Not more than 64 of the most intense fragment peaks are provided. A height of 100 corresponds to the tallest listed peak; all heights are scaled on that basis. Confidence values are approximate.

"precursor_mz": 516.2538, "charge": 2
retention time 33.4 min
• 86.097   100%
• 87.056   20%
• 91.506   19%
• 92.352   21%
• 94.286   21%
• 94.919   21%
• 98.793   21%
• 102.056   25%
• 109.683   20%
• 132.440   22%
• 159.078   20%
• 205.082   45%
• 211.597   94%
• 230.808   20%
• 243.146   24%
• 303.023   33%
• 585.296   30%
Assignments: {"86.097": "immonium L/I", "87.056": "a1", "102.056": "immonium E", "205.082": "y2", "243.146": "b2", "585.296": "b5"}
Assignment: NKLNDLEDA, probability 0.70

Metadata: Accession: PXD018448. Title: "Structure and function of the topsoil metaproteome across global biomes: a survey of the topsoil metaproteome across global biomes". The sample was obtained from Escherichia coli. Digestion was done with trypsin. Precursors were fragmented using HCD; instrument: Q Exactive.